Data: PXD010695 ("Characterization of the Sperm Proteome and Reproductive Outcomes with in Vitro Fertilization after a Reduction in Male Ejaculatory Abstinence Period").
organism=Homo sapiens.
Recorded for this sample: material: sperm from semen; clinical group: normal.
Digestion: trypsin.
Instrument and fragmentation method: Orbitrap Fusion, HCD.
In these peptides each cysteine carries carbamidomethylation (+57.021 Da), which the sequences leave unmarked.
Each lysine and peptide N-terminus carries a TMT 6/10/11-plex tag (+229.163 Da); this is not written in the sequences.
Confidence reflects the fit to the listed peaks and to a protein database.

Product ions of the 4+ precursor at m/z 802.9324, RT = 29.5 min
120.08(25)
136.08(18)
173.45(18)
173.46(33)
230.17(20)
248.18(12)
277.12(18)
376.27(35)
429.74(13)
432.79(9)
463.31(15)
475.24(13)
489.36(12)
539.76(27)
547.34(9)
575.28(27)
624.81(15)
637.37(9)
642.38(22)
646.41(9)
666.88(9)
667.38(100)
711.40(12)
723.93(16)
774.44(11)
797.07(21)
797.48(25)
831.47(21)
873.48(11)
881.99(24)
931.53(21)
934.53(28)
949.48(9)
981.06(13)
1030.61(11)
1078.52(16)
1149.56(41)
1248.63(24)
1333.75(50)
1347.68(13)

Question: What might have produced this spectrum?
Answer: INNACFEAVVVTNTIPQEDKMK
Posterior probability: 90%

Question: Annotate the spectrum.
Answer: 120.08: immonium F, 230.17: tag ion, 277.12: internal FE, 376.27: y1, 432.79: y3^2, 642.38: b4, 667.38: y7^2, 723.93: y8^2, 774.44: y9^2, 831.47: y10^2, 873.48: y11-17^2, 881.99: y11^2, 931.53: y12^2, 949.48: b6, 981.06: y13^2, 1078.52: b7, 1149.56: b8, 1248.63: b9, 1333.75: y7, 1347.68: b10

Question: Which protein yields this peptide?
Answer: Ribose-phosphate pyrophosphokinase 1 (PRPS1, P60891), residues 261 to 282.

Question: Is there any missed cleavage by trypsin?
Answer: 1: after K20.